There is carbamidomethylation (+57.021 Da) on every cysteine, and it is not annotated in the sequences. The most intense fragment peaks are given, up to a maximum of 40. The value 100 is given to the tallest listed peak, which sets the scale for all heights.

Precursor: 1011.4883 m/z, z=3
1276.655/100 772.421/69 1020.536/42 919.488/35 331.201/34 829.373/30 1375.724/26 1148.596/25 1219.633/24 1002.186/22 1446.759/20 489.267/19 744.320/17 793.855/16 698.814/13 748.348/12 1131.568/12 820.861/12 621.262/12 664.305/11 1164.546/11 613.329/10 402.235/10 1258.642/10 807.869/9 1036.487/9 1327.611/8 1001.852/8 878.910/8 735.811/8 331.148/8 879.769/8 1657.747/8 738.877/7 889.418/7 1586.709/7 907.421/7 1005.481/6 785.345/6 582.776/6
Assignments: 331.201: y3, 402.235: y4, 489.267: y5, 582.776: b10²⁺, 621.262: b6, 664.305: b11²⁺, 735.811: b12-NH3²⁺, 744.320: b12²⁺, 772.421: y8, 785.345: b13-NH3²⁺, 793.855: b13²⁺, 820.861: b14-NH3²⁺, 829.373: b14²⁺, 878.910: b15²⁺, 889.418: b8, 907.421: b16²⁺, 919.488: y9, 1005.481: p-H2O³⁺, 1020.536: y10, 1036.487: b9, 1131.568: y11-NH3, 1148.596: y11, 1164.546: b10, 1219.633: y12, 1258.642: y13-H2O, 1276.655: y13, 1327.611: b11, 1375.724: y14, 1446.759: y15, 1586.709: b13, 1657.747: b14
Peptide: EGPAHEPK[+43.0058]FQYCVAVGAQTFPSVSAPSK
Confidence in the match: fairly confident
Mods: carbamylation on K8
Chemical formula: C135H202N36O42S
Precursor mass error: -2.2 ppm
Explained intensity: 86%
Backbone bonds with an ion: 17 of 27
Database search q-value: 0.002
Protein's organism: Homo sapiens
Neutral mass: 3031.443 Da
Stretches of unproven order: E1-E6, P7-K8, P21-V23, P26-K28

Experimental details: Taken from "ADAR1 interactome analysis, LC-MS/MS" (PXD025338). Species sampled: Homo sapiens. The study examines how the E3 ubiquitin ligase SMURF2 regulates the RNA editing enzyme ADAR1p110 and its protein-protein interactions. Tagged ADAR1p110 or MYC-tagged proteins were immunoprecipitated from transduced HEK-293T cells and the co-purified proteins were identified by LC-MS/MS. The proteins were cleaved with trypsin. Instrument: Q Exactive; fragmentation: HCD.